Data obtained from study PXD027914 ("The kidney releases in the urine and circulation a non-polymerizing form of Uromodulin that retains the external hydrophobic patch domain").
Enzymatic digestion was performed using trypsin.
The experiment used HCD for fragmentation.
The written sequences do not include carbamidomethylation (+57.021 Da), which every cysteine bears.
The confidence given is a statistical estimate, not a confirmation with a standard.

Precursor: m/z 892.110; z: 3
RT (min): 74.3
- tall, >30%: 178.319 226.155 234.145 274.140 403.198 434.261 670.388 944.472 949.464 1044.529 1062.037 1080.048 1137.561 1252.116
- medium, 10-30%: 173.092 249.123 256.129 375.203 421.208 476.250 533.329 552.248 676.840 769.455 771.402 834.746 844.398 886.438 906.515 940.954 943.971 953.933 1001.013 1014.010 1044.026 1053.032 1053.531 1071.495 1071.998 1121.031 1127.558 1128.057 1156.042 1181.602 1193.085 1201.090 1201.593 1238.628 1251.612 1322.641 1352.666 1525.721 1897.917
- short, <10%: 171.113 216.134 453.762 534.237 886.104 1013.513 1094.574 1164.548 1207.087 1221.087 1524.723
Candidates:
1. TATFMPKPLYGDNGSGMHVHVSISK: 99%
PTMs: none | Calculated mass: 2673.3043 Da | Matched intensity: 73%
Fragment assignments: 1062.037 y20++ | 949.464 y18++ | 670.388 y6+ | 226.155 int(PK) | 434.261 y4+ | 234.145 y2+ | 403.198 b4-H2O+ | 1252.116 y23++ isotope | 274.140 b3+ | 1201.593 y22++ isotope | 256.129 b3-H2O+ | 886.438 prec-NH3+++ | 1128.057 y21++ isotope | 173.092 b2+ | 1053.531 y20-NH3++ | 906.515 y8+ | 1071.998 b20++ isotope | 421.208 b4+ | 676.840 y13++ | 769.455 y7+ | 1238.628 y12+ | 1251.612 y23++ | 1014.010 y19++ isotope | 1127.558 y21++ | 1156.042 b22-NH3++ | 1071.495 b20++ | 249.123 int(TF) | 1322.641 b12+ | 533.329 y5+ | 834.746 y23+++ | 844.398 y16++ | 1053.032 y20-H2O++ | 1525.721 y15+ isotope | 1201.090 y22++ | 1897.917 y18+ | 1121.031 b21++ | 940.954 y18-NH3++ | 1352.666 y13+ | 552.248 b5+ | 1181.602 y11+ | 1524.723 y15+ | 1094.574 y10+ | 886.104 prec-H2O+++ | 216.134 y2-H2O+ | 534.237 b5-H2O+ | 1164.548 b22++ | 1013.513 y19++ | 453.762 y8++ | 1221.087 b23++